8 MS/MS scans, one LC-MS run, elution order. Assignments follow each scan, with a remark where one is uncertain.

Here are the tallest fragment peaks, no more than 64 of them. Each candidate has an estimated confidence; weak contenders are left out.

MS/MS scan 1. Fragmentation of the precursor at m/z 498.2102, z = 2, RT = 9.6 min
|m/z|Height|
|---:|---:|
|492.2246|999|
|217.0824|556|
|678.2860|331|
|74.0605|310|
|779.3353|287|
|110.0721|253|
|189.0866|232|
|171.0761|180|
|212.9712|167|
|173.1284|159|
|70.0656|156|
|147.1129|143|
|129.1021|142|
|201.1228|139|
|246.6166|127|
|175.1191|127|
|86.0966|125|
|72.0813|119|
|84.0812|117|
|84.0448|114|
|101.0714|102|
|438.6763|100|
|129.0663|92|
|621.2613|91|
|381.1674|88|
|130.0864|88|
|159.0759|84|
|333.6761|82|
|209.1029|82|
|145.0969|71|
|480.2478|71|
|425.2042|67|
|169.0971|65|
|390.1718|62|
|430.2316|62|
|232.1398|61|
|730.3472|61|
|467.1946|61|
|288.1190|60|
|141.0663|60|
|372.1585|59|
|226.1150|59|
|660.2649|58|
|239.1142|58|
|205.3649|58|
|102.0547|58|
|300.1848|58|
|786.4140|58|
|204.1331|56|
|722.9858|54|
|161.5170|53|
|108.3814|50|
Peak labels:
- y1, 175.1191
- y2, 232.1398
- y4, 492.2246
- y4(2+), 246.6166
- y5, 621.2613
- y6, 678.2860
- y7, 779.3353
- y7(2+), 390.1718
- b2, 217.0824
- y7-18(2+), 381.1674
- y8-18(2+), 438.6763
- a1, 74.0605
- a2, 189.0866
- internal-TG-18, 141.0663
- internal-TG, 159.0759
- internal-TGE, 288.1190
- imm(P), 70.0656
- imm(E-18), 84.0448
- imm(E), 102.0547
Peptide candidates:
1. TDTGEP(ox)M(ox)GR (90%)
Matched intensity: 56%
Backbone bonds with an ion: 6 of 8
Precursor neutral mass: 994.406 Da
Order taken from the database: T1-D2, P6-M7

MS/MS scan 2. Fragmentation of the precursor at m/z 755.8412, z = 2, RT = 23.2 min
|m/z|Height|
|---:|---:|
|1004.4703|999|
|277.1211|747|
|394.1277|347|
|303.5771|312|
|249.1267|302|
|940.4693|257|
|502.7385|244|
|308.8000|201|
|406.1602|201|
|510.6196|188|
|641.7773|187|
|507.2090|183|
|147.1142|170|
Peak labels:
- y1, 147.1142
- y9, 1004.4703
- y9(2+), 502.7385
- b2, 277.1211
- b3, 406.1602
- b4, 507.2090
- y9-64, 940.4693
- a2, 249.1267
- internal-M(diox)ET, 394.1277
Peptide candidates:
1. LM(diox)ETPANEM(ox)TPTK (35%)
2. something else (65%)
Precursor neutral mass: 1509.668 Da

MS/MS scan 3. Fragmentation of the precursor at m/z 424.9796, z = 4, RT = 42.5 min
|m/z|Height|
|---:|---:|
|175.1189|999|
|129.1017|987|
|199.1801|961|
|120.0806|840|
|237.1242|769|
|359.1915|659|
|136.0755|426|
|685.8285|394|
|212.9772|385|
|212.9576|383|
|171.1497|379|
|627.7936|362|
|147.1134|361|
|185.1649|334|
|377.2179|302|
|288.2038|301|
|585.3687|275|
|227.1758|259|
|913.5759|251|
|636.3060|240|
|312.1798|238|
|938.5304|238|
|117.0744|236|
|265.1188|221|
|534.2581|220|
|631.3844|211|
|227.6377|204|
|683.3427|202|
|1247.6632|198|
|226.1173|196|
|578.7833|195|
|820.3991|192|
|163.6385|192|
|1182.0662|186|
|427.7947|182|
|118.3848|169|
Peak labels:
- y1, 175.1189
- y2, 312.1798
- y5, 683.3427
- y9(2+), 578.7833
- y10(2+), 636.3060
- y11(2+), 685.8285
- b2, 227.1758
- y10-17(2+), 627.7936
- a2, 199.1801
- internal-KET, 359.1915
Peptide candidates:
1. LLVVDKETDEELHR as its M+1 isotope (99%)
Matched intensity: 34%
Backbone bonds with an ion: 7 of 13
Taxon: Bos taurus
Precursor neutral mass: 1695.889 Da (M+1 peak)
Order taken from the database: K6-D9, E10-L12

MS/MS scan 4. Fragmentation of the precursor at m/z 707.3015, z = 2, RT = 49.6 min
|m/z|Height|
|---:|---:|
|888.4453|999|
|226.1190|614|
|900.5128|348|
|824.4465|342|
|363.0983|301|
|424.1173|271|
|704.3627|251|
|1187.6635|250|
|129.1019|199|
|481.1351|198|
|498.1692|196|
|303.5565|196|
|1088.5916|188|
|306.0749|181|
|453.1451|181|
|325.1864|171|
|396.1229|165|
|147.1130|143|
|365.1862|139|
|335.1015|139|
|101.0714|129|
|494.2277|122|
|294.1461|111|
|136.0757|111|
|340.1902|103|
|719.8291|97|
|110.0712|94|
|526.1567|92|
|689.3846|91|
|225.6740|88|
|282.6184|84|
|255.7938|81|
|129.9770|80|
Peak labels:
- y1, 147.1130
- y2, 294.1461
- y3, 365.1862
- y4, 494.2277
- y6, 704.3627
- y8, 888.4453
- b3, 306.0749
- b4, 363.0983
- b5, 526.1567
- y1-18, 129.1019
- y8-64, 824.4465
- a4, 335.1015
- imm(Y), 136.0757
Peptide candidates:
1. C(triox)GPGYPSPLEAM(ox)K (85%)
2. something else (15%)
Matched intensity: 46%
Backbone bonds with an ion: 8 of 12
Taxon: Bos taurus
Precursor neutral mass: 1412.588 Da
Order taken from the database: C1-P3, P6-S7, P8-L9

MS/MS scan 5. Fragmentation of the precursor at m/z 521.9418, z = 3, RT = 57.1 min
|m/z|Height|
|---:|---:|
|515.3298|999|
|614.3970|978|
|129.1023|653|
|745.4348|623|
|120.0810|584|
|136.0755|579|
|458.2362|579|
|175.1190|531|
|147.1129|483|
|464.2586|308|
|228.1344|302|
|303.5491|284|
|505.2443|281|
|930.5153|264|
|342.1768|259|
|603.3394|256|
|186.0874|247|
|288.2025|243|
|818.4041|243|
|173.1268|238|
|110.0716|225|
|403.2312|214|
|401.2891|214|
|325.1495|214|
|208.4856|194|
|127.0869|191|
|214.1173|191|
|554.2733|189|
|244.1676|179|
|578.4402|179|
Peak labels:
- y1, 175.1190
- y2, 288.2025
- y3, 401.2891
- y4, 515.3298
- y5, 614.3970
- y6, 745.4348
- y8, 930.5153
- b2, 228.1344
- b3, 342.1768
- b4, 505.2443
- b3-17, 325.1495
- internal-QG, 186.0874
- internal-VN, 214.1173
- imm(Y), 136.0755
Peptide candidates:
1. QVNYQGQMVNLIR as its M+1 isotope (99%)
Matched intensity: 54%
Backbone bonds with an ion: 10 of 12
Taxon: Bos taurus
Precursor neutral mass: 1562.804 Da (M+1 peak)
Order taken from the database: Q1-V2, G6-Q7

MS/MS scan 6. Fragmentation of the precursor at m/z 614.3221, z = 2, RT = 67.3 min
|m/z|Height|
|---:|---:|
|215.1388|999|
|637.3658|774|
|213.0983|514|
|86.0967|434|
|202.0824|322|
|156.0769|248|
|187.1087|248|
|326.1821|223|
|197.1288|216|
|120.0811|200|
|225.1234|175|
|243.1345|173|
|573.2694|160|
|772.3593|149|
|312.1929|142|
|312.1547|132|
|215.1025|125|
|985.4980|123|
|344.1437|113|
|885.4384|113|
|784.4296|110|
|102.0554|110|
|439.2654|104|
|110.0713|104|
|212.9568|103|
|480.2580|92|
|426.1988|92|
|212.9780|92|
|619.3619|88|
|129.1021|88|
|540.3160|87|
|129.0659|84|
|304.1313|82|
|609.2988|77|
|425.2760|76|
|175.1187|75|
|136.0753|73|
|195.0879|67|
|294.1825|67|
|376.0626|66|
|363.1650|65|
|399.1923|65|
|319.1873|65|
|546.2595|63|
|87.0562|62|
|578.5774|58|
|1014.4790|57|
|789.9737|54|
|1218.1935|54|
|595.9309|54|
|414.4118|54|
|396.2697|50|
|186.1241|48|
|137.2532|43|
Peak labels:
- y1, 156.0769
- y2, 213.0983
- y3, 326.1821
- y4, 439.2654
- y5, 540.3160
- y6, 637.3658
- y6(2+), 319.1873
- y7, 784.4296
- y9, 985.4980
- b2, 243.1345
- y2-18, 195.0879
- y6-18, 619.3619
- b2-18, 225.1234
- b3-18, 312.1547
- b4-18, 426.1988
- b5-18, 573.2694
- b7-17, 772.3593
- b8-17, 885.4384
- a1, 102.0554
- a2, 215.1388
- internal-SN, 202.0824
- internal-PTL-18, 294.1825
- internal-PTL, 312.1929
- internal-PTLI, 425.2760
- imm(L/I), 86.0967
- imm(N), 87.0562
- imm(H), 110.0713
- imm(F), 120.0811
Peptide candidates:
1. EISNFPTLIGH (99%)
Matched intensity: 73%
Backbone bonds with an ion: 8 of 10
Taxon: Bos taurus
Precursor neutral mass: 1226.630 Da
Order taken from the database: E1-I2, S3-N4

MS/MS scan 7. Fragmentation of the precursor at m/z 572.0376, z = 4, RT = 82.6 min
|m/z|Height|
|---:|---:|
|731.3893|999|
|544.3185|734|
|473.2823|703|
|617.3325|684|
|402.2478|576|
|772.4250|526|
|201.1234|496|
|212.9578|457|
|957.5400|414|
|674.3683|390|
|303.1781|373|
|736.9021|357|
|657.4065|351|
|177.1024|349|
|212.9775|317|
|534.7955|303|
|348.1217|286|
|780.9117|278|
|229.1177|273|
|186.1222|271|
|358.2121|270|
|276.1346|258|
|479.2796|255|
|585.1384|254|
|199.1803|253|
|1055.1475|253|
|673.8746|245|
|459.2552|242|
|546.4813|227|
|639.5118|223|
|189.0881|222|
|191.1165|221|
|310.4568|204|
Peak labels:
- y2, 303.1781
- y3, 402.2478
- y4, 473.2823
- y5, 544.3185
- y6, 657.4065
- y7, 772.4250
- y9, 957.5400
- y9(2+), 479.2796
- y11(2+), 617.3325
- y12(2+), 673.8746
- y13(2+), 731.3893
- y14(2+), 780.9117
- b3, 348.1217
- y10-18(2+), 534.7955
- a2, 189.0881
- internal-GK, 186.1222
- internal-TV, 201.1234
- internal-DL, 229.1177
- internal-FQ, 276.1346
Peptide candidates:
1. TDMFQTVDLFEGKDLAAVQR as its M+1 isotope (99%)
Matched intensity: 67%
Backbone bonds with an ion: 12 of 19
Taxon: Bos taurus
Precursor neutral mass: 2284.121 Da (M+1 peak)
Order taken from the database: T1-M3, F4-T6, F10-E11, G12-K13, Q19-R20

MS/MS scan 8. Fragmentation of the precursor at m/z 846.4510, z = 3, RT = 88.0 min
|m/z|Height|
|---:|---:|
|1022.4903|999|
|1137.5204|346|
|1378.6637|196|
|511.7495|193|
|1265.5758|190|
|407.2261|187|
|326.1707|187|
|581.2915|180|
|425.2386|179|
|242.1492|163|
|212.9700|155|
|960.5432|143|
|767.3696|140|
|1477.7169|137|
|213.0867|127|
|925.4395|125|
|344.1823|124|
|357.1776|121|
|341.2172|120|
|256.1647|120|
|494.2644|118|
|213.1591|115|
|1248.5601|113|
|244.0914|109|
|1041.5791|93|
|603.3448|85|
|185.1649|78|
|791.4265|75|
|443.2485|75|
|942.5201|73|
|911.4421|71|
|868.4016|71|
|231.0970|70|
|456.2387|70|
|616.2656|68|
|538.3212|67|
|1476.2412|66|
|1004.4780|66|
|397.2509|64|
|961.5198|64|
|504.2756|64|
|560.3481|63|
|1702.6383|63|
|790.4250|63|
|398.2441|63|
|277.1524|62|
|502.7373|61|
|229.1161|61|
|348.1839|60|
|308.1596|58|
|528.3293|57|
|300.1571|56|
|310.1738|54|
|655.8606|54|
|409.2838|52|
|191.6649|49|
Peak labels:
- y2, 310.1738
- y3, 407.2261
- y4, 494.2644
- y5, 581.2915
- y6, 767.3696
- y8, 925.4395
- y9, 1022.4903
- y9(2+), 511.7495
- y10, 1137.5204
- y11, 1265.5758
- y12, 1378.6637
- y13, 1477.7169
- b2, 231.0970
- b3, 344.1823
- b4, 443.2485
- b7, 790.4250
- b9, 960.5432
- y9-18, 1004.4780
- y9-18(2+), 502.7373
- y11-17, 1248.5601
- b2-18, 213.0867
- b3-18, 326.1707
- b4-18, 425.2386
- b5-18, 538.3212
- b9-18, 942.5201
- internal-LV-28, 185.1649
- internal-LV, 213.1591
- internal-LQ, 242.1492
- internal-QD, 244.0914
- internal-GVV, 256.1647
- internal-LY, 277.1524
- internal-VLQ, 341.2172
- internal-LQD, 357.1776
- b7 M+1, 791.4265
Peptide candidates:
1. ETLVLYALGVVLQDPGTWSSPYK as its M+1 isotope (99%)
Matched intensity: 77%
Backbone bonds with an ion: 16 of 22
Taxon: Bos taurus
Precursor neutral mass: 2536.331 Da (M+1 peak)
Order taken from the database: E1-T2, L5-A7, L8-G9, G16-T17, Y22-K23

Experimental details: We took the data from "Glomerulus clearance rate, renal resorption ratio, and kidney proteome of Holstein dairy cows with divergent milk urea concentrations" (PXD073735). Material from Bos taurus was analysed. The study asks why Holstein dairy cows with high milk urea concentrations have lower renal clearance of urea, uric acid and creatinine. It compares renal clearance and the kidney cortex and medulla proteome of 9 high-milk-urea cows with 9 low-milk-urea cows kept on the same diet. Experimental condition: strain: German Holstein; material: kidney cortex and medulla; medium: total mixed ration, 15% crude protein. Proteins were cut into peptides with trypsin. The mass spectrometer was Q Exactive HF.